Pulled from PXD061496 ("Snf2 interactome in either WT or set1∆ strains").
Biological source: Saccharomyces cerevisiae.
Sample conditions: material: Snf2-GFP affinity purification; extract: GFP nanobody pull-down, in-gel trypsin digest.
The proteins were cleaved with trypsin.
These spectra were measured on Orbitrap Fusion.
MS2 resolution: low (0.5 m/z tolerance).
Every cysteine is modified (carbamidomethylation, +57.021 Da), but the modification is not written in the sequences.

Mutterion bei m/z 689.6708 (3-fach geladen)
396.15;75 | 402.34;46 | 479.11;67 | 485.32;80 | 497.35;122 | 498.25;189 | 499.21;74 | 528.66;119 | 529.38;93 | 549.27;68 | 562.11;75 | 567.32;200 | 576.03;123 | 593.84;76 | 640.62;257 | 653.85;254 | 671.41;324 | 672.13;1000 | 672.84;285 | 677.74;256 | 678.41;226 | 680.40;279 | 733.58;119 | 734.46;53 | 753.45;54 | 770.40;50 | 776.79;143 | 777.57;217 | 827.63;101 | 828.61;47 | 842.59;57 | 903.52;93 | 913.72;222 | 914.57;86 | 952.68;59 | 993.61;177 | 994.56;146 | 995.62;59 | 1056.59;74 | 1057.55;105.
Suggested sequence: QLGN(deam)TSSVANTPSEIPDAHK (fair, 75%); QLGNTSSVAN(deam)TPSEIPDAHK (speculative, 5%)
Species: Saccharomyces cerevisiae
Observed mass: 2065.991 Da
Identified fragments (best match): b7-NH3 (672.13), b7-H2O (671.41), y6 (680.40), y12++ (640.62), y18++ (913.72), y5 (567.32), b5-NH3 (498.25), y9 (993.61), y15++ (776.79), b5-H2O or y9++ (497.35), y14++ (733.58), y16++ (827.63), b4-H2O (396.15), b11-H2O (1056.59), b5-NH3 13C (499.21), y5-H2O (549.27), b8-H2O (770.40)